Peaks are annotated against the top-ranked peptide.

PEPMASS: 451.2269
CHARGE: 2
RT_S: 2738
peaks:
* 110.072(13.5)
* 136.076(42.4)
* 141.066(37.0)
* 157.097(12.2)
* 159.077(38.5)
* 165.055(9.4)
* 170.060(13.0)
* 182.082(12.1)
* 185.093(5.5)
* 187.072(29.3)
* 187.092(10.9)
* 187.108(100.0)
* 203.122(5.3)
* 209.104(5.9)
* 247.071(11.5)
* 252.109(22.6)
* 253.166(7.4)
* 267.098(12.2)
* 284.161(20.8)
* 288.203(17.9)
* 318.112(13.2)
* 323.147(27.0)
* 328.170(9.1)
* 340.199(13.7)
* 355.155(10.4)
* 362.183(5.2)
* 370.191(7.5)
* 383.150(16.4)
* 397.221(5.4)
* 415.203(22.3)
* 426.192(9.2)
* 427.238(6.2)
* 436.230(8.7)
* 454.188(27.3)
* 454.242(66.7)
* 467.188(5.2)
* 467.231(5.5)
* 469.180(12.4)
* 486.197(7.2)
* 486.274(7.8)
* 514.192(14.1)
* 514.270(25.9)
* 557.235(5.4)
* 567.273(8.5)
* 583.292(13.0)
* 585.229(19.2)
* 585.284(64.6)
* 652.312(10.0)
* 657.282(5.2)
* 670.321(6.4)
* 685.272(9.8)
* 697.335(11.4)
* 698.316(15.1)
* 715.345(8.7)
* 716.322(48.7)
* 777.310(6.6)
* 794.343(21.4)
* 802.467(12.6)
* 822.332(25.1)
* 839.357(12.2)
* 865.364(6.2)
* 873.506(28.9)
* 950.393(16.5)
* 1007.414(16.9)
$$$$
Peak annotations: y2 at 187.108 | b2 at 185.093 | b3 at 284.161 | b4 at 415.203 | b5 at 514.270 | b7 at 715.345 | b6-H2O at 583.292 | b7-H2O at 697.335 | b7-NH3 at 698.316 | a2 at 157.097 | a5 at 486.274 | internal PVM at 328.170 | internal PVMV at 427.238
Sequence: SPVMVSNPA
Estimated confidence: secure, 99%
Share of listed intensity explained: 23% | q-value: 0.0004 | Protein: Host cell factor 1 (HCFC1, P51610) | Protein positions: 598-606 | Neutral mass: 900.439 Da
Probable second peptide in the scan: GEMMGGHAI (2+), giving b2 at 187.072 | b3 at 318.112 | y3 at 340.199 | y4 at 397.221 | y5 at 454.242 | y6 at 585.284 | y7 at 716.322

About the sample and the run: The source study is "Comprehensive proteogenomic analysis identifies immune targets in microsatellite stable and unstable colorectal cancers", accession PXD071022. Species: Homo sapiens. The sample: material: primary tumor tissue (large intestine); clinical group: mucinous adenocarcinoma; extract: HLA class I peptides (W6/32 immunoprecipitation). Proteolytic digestion was not part of the sample preparation. The instrument used was Orbitrap Ascend.